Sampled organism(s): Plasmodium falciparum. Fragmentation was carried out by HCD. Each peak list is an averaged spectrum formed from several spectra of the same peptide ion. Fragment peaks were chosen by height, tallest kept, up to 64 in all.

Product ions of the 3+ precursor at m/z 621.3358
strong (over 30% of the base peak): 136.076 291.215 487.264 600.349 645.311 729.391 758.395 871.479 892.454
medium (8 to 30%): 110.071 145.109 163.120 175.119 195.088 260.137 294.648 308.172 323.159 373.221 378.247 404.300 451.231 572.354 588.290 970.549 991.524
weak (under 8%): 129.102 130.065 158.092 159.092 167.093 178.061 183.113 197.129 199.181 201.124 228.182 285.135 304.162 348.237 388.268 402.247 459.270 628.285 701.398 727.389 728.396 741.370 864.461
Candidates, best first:
  [iTRAQ4plex]-DLNIEYVIIGHFER (99%)
PTMs: an iTRAQ 4-plex tag on the N-terminus
Molecular formula: C83[13C]3H132N21[15N]O24
Bonds covered: 13 of 13
Protein match: Triosephosphate isomerase (TPI, Q7KQM0)
Order taken from the database: none
Fragment assignments: 110.071 is imm H | 136.076 is imm Y | 145.109 is tag ion | 158.092 is y1-NH3 | 167.093 is internal GH-CO | 175.119 is y1 | 195.088 is internal GH | 260.137 is b1 | 285.135 is internal HF | 294.648 is y4++ | 304.162 is y2 | 308.172 is internal IGH | 323.159 is y5++ | 373.221 is b2 | 451.231 is y3 | 459.270 is a3 | 487.264 is b3 | 572.354 is a4 | 588.290 is y4 | 600.349 is b4 | 628.285 is y5-NH3 | 645.311 is y5 | 701.398 is a5 | 729.391 is b5 | 741.370 is y6-NH3 | 758.395 is y6 | 864.461 is a6 | 871.479 is y7 | 892.454 is b6 | 970.549 is y8 | 991.524 is b7